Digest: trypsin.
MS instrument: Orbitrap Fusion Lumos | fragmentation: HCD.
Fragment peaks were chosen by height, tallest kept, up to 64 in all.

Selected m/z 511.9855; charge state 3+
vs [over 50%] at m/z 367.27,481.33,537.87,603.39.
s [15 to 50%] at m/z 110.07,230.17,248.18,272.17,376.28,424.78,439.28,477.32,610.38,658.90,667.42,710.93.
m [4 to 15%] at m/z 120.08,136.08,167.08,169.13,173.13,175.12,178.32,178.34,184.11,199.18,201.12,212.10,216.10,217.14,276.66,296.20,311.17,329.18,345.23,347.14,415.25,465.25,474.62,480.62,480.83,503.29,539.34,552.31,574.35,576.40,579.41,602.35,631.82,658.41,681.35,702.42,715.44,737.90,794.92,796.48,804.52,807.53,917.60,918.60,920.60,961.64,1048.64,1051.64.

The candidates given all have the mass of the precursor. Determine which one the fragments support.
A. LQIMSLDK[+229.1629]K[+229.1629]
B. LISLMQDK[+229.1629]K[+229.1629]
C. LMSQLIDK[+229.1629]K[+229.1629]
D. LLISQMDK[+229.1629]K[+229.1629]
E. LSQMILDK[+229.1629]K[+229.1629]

The answer is LSQMILDK[+229.1629]K[+229.1629], option E.

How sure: secure
Marked peaks:
* 481.33 = y4++
* 537.87 = y5++
* 603.39 = y6++
* 367.27 = y2++
* 424.78 = y3++
* 230.17 = tag ion
* 376.28 = y1+
* 710.93 = y8++
* 658.90 = y7-NH3++
* 667.42 = y7++
* 216.10 = internal SQ
* 311.17 = b3-H2O+
* 173.13 = a2+
* 329.18 = b3+
* 347.14 = internal SQM
* 201.12 = b2+
* 702.42 = y8-NH3++
* 961.64 = y4+
* 658.41 = y7-H2O++